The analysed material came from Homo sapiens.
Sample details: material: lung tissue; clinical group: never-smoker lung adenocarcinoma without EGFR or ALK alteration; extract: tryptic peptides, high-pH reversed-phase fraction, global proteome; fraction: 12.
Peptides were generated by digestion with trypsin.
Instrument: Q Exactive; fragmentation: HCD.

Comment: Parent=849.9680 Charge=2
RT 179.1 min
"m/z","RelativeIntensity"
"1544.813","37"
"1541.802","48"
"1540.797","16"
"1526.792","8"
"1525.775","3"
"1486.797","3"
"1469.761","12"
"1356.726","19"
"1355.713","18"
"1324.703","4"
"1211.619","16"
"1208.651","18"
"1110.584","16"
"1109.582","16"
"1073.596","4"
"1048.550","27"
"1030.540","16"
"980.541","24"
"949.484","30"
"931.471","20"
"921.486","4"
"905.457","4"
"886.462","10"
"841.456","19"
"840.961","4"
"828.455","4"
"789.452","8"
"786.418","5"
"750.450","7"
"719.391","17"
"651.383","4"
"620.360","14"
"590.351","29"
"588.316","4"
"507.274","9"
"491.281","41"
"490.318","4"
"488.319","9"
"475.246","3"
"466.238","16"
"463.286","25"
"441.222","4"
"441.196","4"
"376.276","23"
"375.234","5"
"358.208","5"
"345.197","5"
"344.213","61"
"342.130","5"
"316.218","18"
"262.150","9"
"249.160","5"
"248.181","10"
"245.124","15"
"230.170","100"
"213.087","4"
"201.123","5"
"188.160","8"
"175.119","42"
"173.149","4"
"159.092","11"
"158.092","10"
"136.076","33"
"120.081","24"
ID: [TMT6plex]-NFVEETVYLLSR (almost certain)
Chemical formula: C75[13C]4H124N17[15N]O23 | Precursor error: +1.4 ppm | Bonds covered: 10 of 11 | Protein match: Vacuolar protein sorting-associated protein 41 homolog (VPS41, P49754) | Protein positions: 651-662 | Measured neutral mass: 1697.921 Da
Peak assignments: immonium F 120.081, immonium Y 136.076, y1-NH3+ 158.092, y1+ 175.119, TV internal 201.123, tag ion 230.170, y2-NH3+ 245.124, y2+ 262.150, a1+ 316.218, b1+ 344.213, y3-NH3+ 358.208, y3+ 375.234, a2+ 463.286, y4+ 488.319, b2+ 491.281, b3+ 590.351, y5+ 651.383, b4+ 719.391, y6+ 750.450, p-H2O++ 840.961, p-NH3++ 841.456, a6+ 921.486, b6-H2O+ 931.471, b6+ 949.484, y8+ 980.541, b7-H2O+ 1030.540, b7+ 1048.550, y9+ 1109.582, y9+ isotope 1110.584, y10+ 1208.651, b8+ 1211.619, b9+ 1324.703, y11+ 1355.713, y11+ isotope 1356.726